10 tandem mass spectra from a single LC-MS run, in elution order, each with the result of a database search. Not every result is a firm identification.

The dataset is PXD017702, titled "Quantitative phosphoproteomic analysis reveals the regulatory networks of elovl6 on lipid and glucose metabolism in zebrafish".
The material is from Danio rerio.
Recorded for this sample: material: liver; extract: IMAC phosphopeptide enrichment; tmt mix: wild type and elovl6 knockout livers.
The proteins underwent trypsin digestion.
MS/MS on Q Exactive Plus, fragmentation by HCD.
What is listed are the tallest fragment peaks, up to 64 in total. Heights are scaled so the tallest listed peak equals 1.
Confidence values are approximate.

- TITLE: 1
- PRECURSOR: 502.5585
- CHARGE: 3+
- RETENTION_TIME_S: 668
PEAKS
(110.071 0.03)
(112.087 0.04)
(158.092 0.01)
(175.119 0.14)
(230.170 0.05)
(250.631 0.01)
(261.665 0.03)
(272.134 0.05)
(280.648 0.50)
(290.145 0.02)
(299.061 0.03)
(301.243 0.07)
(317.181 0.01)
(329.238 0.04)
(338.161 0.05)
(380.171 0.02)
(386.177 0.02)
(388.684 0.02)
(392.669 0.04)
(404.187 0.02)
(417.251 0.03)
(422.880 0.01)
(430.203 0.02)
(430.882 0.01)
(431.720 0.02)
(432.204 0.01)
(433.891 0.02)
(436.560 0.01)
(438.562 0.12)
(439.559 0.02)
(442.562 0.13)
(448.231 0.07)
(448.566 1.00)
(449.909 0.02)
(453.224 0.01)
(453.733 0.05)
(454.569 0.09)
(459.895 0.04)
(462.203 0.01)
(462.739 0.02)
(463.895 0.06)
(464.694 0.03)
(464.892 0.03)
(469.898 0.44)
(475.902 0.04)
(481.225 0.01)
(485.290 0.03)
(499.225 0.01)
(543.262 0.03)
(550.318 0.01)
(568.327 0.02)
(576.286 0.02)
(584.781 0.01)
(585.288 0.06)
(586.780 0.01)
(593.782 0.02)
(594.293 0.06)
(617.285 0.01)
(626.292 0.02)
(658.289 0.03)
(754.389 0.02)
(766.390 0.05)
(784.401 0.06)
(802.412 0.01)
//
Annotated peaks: imm. R-NH3 = 112.087, y1-NH3 = 158.092, y1 = 175.119, cleaved tag = 230.170, y2-H2O = 272.134, y4(2+) = 280.648, y2 = 290.145, a1 = 301.243, b1 = 329.238, y5(2+) = 338.161, y6-NH3(2+) = 380.171, DNR internal = 386.177, y6(2+) = 388.684, y7-CH4SO(2+) = 430.203, y7(2+) = 462.203, parent-H3PO4(3+) = 469.898, parent-CH4SO(3+) = 481.225, b3-H3PO4 = 485.290, y4-NH3 = 543.262, b9-H3PO4(2+) = 617.285, y5-NH3 = 658.289
Putative peptide: (tmt)-VSS(ph)M(ox)TDNRDR
Probability correct: 60%
Other contenders: (tmt)-VS(ph)SM(ox)TDNRDR [35%]
The doubt is over which residue is modified.
Organism: Danio rerio | Neutral mass: 1504.654 Da

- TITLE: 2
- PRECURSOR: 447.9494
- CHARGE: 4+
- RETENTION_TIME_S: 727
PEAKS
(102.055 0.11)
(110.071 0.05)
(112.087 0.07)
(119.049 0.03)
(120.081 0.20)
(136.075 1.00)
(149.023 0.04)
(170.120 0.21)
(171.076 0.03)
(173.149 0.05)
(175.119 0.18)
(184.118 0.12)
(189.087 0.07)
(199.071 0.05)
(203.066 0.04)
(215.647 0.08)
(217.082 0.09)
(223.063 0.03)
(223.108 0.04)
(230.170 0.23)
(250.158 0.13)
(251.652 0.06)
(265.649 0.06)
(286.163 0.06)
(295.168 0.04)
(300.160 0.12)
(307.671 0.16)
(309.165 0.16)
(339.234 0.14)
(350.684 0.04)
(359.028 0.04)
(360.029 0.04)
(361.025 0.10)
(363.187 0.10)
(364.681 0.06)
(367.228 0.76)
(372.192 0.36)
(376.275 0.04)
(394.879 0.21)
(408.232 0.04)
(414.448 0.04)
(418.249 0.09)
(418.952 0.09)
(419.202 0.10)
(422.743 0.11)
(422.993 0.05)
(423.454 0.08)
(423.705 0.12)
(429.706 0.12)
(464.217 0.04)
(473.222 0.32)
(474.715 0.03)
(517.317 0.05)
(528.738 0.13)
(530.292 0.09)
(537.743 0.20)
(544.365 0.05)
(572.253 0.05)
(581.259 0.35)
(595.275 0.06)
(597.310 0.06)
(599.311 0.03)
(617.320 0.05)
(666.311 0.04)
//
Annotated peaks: imm. E = 102.055, imm. H = 110.071, imm. R-NH3 = 112.087, imm. Y = 136.075, y1 = 175.119, b1(2+) = 184.118, SE-CO internal = 189.087, SE-H2O internal = 199.071, SD internal = 203.066, y3(2+) = 215.647, SE internal = 217.082, cleaved tag = 230.170, y4-H3PO4(2+) = 250.158, b2(2+) = 265.649, b3-H2O(2+) = 300.160, y5-H3PO4(2+) = 307.671, b3(2+) = 309.165, a1 = 339.234, b4-H2O(2+) = 364.681, b1 = 367.228, y6-H3PO4(2+) = 372.192, parent-H3PO4(4+) = 423.454, parent-H3PO4(4+) 13C = 423.705, y7-H3PO4(2+) = 429.706, y8-H3PO4(2+) = 473.222, b6(2+) = 474.715, b2 = 530.292, y9-H3PO4(2+) = 537.743, y10-H3PO4(2+) = 581.259, b3-H2O = 599.311, b3 = 617.320
Putative peptide: (tmt)-HYSESDEDS(ph)VRR
Probability correct: 99%
Theoretical neutral mass: 1787.7679 Da | Organism: Danio rerio | Neutral mass: 1787.768 Da | Order not fixed by the main ion series: E4-D6, E7-S9, V10-R11

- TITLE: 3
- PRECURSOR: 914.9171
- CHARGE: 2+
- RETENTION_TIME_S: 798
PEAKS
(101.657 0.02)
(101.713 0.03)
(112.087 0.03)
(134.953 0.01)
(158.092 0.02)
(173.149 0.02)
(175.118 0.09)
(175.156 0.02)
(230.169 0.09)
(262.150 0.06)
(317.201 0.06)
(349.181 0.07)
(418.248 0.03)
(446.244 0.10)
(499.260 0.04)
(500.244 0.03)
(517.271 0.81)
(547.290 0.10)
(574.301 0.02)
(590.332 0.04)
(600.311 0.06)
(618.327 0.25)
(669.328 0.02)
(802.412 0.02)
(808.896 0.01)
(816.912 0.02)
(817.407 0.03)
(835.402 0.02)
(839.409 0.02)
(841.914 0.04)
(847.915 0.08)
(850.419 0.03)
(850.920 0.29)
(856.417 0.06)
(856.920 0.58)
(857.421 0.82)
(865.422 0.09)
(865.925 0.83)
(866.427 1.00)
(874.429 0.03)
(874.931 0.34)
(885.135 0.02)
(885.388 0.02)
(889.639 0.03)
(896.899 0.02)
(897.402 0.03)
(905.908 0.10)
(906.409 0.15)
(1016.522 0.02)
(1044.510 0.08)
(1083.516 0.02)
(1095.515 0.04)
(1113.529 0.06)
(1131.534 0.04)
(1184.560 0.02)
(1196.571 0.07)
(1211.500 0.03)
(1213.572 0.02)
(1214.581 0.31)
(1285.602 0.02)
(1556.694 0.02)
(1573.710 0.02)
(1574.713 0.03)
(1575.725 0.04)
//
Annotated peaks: imm. R-NH3 = 112.087, y1-NH3 = 158.092, y1 = 175.118, cleaved tag = 230.169, y2 = 262.150, b1 = 317.201, y3 = 349.181, a2 = 418.248, b2 = 446.244, y5-H2O = 499.260, y5-NH3 = 500.244, y5 = 517.271, b3 = 547.290, a4 = 590.332, b4-H2O = 600.311, b4 = 618.327, b6 = 802.412, parent-H3PO4(2+) = 865.925, parent-H3PO4(2+) 13C = 866.427, parent-H2O(2+) = 905.908, parent-H2O(2+) 13C = 906.409, a8 = 1016.522, b8 = 1044.510, b9-H2O = 1113.529, b9 = 1131.534, y12-H3PO4 = 1184.560, y11 = 1211.500, b10-H3PO4 = 1214.581, y13-H3PO4 = 1285.602
Putative peptide: (tmt)-SETAPSNQST(ph)PASSR
Probability correct: 99%
Theoretical neutral mass: 1827.8203 Da | Organism: Danio rerio | Neutral mass: 1827.820 Da | Order not fixed by the main ion series: P5-S6, N7-Q8, P11-A12

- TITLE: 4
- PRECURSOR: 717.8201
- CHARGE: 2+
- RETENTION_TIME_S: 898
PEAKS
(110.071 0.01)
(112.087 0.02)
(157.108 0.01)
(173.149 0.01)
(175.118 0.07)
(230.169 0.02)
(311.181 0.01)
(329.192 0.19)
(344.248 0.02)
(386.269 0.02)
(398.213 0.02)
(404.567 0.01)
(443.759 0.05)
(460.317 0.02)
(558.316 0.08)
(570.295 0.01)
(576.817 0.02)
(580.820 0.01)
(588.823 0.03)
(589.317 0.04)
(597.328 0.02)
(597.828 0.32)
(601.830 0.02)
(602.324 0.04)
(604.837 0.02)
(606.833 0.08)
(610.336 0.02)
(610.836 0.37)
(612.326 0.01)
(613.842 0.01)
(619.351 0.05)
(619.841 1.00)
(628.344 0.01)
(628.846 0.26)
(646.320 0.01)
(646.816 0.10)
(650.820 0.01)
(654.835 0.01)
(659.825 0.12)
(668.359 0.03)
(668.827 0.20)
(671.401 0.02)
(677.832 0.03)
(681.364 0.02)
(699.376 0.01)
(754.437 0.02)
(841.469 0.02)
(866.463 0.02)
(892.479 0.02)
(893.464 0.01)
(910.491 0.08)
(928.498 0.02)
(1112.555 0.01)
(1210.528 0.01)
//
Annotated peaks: imm. R-NH3 = 112.087, y1-H2O = 157.108, y1 = 175.118, cleaved tag = 230.169, y3-H2O = 311.181, y3 = 329.192, b1 = 386.269, y4-H3PO4 = 398.213, b3 = 558.316, parent-H3PO4(2+) = 668.827, b4 = 671.401, b5-H2O = 754.437, b6-H3PO4 = 841.469
Putative peptide: (tmt)-RGDLTS(ph)S(ph)PGR
Probability correct: 60%
Other contenders: (tmt)-RGDLT(ph)SS(ph)PGR [35%]
The doubt is over which residue is modified.
Organism: Danio rerio | Neutral mass: 1433.626 Da

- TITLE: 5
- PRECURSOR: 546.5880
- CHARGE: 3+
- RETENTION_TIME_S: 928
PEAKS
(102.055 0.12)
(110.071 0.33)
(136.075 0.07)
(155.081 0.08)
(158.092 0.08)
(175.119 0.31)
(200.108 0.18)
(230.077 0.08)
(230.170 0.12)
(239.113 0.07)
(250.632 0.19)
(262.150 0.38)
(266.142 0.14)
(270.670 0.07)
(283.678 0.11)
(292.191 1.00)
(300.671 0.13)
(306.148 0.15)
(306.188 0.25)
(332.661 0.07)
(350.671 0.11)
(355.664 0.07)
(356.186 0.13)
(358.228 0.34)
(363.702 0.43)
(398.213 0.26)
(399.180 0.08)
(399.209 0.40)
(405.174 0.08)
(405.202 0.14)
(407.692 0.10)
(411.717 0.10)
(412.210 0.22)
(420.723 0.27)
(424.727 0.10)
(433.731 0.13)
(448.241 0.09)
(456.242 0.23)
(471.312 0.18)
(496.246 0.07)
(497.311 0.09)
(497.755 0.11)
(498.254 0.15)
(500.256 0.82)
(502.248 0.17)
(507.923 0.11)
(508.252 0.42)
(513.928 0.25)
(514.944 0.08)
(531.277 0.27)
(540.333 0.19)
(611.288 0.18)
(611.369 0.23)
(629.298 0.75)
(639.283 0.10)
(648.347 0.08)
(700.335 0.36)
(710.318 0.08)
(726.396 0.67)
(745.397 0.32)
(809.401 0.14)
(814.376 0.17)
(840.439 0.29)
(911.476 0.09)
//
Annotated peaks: imm. E = 102.055, imm. H = 110.071, y1-NH3 = 158.092, y1 = 175.119, y3(2+) = 200.108, DN internal = 230.077, cleaved tag = 230.170, TH internal = 239.113, y4(2+) = 250.632, y2 = 262.150, y5-H2O(2+) = 306.148, y6(2+) = 350.671, b1 = 358.228, y7-NH3(2+) = 399.180, y3 = 399.209, y7(2+) = 407.692, b2 = 471.312, y4 = 500.256, parent-H3PO4(3+) = 513.928, b3-H3PO4 = 540.333, y5-H2O = 611.288, b4-H3PO4 = 611.369, y5 = 629.298, y6 = 700.335, b5-H3PO4 = 726.396, y7 = 814.376, b6-H3PO4 = 840.439, b7-H3PO4 = 911.476
Putative peptide: (tmt)-QLS(ph)ADNAETHSR
Probability correct: 99%
Theoretical neutral mass: 1636.7409 Da | Neutral mass: 1636.742 Da | Order not fixed by the main ion series: S3-D5

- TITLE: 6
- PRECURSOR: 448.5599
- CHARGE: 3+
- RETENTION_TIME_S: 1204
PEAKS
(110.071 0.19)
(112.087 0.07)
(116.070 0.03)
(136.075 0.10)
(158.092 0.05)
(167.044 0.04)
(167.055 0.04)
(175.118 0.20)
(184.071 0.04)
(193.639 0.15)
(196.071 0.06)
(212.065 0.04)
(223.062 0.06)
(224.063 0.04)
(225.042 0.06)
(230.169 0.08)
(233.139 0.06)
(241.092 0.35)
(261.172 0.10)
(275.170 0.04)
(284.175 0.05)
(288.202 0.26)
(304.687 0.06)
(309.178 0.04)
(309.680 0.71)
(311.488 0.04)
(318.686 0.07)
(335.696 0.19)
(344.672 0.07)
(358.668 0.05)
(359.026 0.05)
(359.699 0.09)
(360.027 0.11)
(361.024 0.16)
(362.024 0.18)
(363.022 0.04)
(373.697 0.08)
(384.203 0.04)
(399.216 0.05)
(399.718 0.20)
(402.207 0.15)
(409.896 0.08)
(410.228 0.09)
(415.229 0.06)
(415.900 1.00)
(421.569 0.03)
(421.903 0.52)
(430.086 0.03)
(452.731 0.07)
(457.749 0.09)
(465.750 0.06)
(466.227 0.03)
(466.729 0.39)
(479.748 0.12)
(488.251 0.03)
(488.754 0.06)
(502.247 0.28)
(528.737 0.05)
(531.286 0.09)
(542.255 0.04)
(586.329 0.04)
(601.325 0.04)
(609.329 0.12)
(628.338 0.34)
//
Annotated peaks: imm. R-NH3 = 112.087, imm. Y = 136.075, y1-NH3 = 158.092, y1 = 175.118, b1(2+) = 193.639, cleaved tag = 230.169, b2(2+) = 275.170, y2 = 288.202, b3-H3PO4(2+) = 309.680, b3(2+) = 358.668, b5-H3PO4(2+) = 415.229, parent-H3PO4(3+) = 415.900, b6-H3PO4(2+) = 479.748, b6(2+) = 528.737, y4 = 531.286, y5 = 628.338
Putative peptide: (tmt)-RYS(ph)PNELR
Probability correct: 99%
Theoretical neutral mass: 1342.6598 Da | Organism: Danio rerio | Neutral mass: 1342.658 Da | Order not fixed by the main ion series: N5-E6

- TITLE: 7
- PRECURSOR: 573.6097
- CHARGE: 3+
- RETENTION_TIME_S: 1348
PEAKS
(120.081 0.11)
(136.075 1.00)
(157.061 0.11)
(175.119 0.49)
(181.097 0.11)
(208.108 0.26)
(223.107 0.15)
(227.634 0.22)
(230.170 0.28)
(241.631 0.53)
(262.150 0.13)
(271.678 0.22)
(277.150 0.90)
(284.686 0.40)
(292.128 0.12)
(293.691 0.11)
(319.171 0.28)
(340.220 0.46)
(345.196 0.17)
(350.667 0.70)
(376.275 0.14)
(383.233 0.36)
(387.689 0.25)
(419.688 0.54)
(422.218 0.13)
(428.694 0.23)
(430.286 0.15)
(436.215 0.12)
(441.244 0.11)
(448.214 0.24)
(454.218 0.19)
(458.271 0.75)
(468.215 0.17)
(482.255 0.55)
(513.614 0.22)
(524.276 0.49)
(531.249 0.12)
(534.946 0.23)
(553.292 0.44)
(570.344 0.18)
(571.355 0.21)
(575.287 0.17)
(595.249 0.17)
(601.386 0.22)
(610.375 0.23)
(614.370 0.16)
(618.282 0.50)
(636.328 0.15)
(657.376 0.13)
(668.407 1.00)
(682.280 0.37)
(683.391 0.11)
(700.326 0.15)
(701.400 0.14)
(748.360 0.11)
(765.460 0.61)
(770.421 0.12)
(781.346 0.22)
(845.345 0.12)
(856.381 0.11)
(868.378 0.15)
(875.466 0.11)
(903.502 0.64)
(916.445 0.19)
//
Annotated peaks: y1 = 175.119, cleaved tag = 230.170, b2(2+) = 241.631, y2 = 262.150, b3(2+) = 277.150, b1 = 345.196, b4(2+) = 350.667, y7(2+) = 383.233, b6-H3PO4(2+) = 428.694, y4-NH3 = 441.244, y4 = 458.271, b2 = 482.255, b3 = 553.292, y5 = 571.355, b4-CH4SO = 636.328, y6 = 668.407, b4 = 700.326, y7 = 765.460, b6-H3PO4 = 856.381
Putative peptide: (tmt)-DHAM(ox)SS(ph)PPLPVSR
Probability correct: 85%
Other contenders: (tmt)-DHAM(ox)S(ph)SPPLPVSR [10%]
The doubt is over which residue is modified.
Theoretical neutral mass: 1717.8062 Da | Organism: Danio rerio | Neutral mass: 1717.807 Da | Order not fixed by the main ion series: S5-S6, P10-V11

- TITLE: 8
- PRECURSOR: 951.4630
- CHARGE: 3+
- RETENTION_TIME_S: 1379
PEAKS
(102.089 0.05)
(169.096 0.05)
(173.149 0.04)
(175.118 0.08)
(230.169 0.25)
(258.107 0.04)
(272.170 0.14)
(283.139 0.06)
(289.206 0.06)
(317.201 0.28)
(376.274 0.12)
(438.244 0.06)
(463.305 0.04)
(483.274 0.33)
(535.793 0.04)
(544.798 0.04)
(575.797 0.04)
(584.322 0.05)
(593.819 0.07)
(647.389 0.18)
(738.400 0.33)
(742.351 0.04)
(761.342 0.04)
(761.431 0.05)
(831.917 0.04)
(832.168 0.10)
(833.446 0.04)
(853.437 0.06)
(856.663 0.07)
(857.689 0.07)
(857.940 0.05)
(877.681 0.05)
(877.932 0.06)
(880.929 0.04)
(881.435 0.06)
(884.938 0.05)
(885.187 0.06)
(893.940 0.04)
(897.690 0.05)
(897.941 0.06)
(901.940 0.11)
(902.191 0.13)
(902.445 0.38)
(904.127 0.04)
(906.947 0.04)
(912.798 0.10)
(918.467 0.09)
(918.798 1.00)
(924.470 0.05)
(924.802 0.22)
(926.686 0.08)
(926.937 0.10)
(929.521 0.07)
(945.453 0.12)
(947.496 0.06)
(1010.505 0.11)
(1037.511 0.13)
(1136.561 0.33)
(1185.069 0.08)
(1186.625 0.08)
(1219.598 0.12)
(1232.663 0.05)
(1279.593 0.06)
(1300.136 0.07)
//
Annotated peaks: cleaved tag = 230.169, EQ internal = 258.107, a1 = 289.206, b1 = 317.201, y1 = 376.274, b3-H3PO4 = 483.274, y13(2+) = 738.400, b5-H2O = 761.342, parent-H3PO4(3+) = 918.798, y16(2+) = 924.470, parent-H2O(3+) = 945.453, y18(2+) = 1037.511, y20(2+) = 1136.561, y22-H3PO4(2+) = 1219.598, y11 = 1232.663, b10-H3PO4 = 1279.593
Putative peptide: (tmt)-SPS(ph)PTPEEQDSRPTGVTGSAGEK(tmt)
Probability correct: 90%
Theoretical neutral mass: 2851.3643 Da | Organism: Danio rerio | Neutral mass: 2851.367 Da | Order not fixed by the main ion series: P2-S3, P4-T5, P6-E7, E8-D10, S11-R12, P13-E22

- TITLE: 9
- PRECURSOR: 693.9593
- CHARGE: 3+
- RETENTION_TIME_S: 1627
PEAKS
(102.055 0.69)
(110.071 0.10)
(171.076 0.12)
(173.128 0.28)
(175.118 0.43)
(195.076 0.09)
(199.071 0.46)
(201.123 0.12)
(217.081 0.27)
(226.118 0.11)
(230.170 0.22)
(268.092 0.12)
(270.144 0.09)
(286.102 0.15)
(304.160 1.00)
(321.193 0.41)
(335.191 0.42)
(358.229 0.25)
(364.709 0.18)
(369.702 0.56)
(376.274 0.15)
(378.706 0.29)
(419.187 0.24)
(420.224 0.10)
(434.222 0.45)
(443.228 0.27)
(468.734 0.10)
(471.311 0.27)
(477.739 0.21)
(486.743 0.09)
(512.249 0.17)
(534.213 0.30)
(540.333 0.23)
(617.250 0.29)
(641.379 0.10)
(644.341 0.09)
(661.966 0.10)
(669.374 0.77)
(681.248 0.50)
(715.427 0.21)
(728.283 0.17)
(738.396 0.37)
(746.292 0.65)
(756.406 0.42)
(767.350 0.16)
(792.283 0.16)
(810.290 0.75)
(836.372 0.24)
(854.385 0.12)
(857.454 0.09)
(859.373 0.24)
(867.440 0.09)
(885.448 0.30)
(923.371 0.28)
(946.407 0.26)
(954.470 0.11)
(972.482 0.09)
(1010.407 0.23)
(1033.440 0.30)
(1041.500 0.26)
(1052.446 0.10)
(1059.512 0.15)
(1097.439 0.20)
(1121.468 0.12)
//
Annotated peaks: imm. E = 102.055, SL-CO internal = 173.128, y1 = 175.118, ES-H2O internal = 199.071, SL internal = 201.123, ES internal = 217.081, cleaved tag = 230.170, y2 = 304.160, b1 = 358.229, y3 = 419.187, b2 = 471.311, y4 = 534.213, b3-H3PO4 = 540.333, y5-CH4SO = 617.250, b4-H3PO4 = 669.374, y5 = 681.248, y6-CH4SO = 746.292, b5-H3PO4 = 756.406, b4 = 767.350, y6-H2O = 792.283, y6 = 810.290, b5-H2O = 836.372, b5 = 854.385, y7-CH4SO = 859.373, b6-H3PO4 = 885.448, y7 = 923.371, y8-CH4SO = 946.407, b7-H3PO4 = 972.482, y8 = 1010.407, y9-CH4SO = 1033.440, b7-H2O = 1052.446, b8-H3PO4 = 1059.512, y9 = 1097.439
Putative peptide: (tmt)-QLS(ph)ESESSLEM(ox)DDER
Probability correct: 99%
Theoretical neutral mass: 2078.8554 Da | Neutral mass: 2078.856 Da | Order not fixed by the main ion series: S3-E4

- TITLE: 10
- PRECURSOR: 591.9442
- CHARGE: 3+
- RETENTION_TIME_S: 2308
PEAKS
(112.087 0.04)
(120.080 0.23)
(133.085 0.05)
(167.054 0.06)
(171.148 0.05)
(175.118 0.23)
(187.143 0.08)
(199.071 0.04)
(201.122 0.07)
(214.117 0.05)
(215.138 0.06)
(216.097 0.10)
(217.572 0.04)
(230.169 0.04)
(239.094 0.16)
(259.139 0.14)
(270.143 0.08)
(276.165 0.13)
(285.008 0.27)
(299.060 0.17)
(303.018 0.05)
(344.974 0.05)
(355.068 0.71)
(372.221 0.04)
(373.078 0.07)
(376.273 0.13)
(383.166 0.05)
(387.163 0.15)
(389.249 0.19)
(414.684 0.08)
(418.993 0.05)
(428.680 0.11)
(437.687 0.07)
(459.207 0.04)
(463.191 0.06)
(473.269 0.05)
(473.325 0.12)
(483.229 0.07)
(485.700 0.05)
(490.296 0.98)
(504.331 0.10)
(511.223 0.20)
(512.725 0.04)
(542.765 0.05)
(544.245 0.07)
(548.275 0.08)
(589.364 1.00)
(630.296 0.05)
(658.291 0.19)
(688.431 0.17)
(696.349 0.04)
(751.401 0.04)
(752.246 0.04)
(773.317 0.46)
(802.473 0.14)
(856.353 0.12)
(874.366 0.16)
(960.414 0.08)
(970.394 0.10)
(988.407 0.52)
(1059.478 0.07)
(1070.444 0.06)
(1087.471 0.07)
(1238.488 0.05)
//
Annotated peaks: imm. R-NH3 = 112.087, imm. F = 120.080, y1 = 175.118, TL-CO internal = 187.143, VT internal = 201.122, NV internal = 214.117, TL internal = 215.138, TN internal = 216.097, y2-NH3 = 259.139, y2 = 276.165, y3-NH3 = 372.221, b3-H3PO4 = 383.166, b7-H3PO4(2+) = 387.163, y3 = 389.249, b8-H3PO4(2+) = 437.687, y4-NH3 = 473.269, y4 = 490.296, b5-H3PO4 = 511.223, b10-H3PO4(2+) = 544.245, y5 = 589.364, b6-H3PO4 = 658.291, y6 = 688.431, b7-H3PO4 = 773.317, y7 = 802.473, b8-H3PO4 = 874.366, b9-H3PO4 = 988.407, b10-H3PO4 = 1087.471
Putative peptide: (ac)-S(ph)DRGAFDTNVVTLTR
Probability correct: 99%
Theoretical neutral mass: 1772.8094 Da | Organism: Danio rerio | Neutral mass: 1772.811 Da | Order not fixed by the main ion series: S1-T8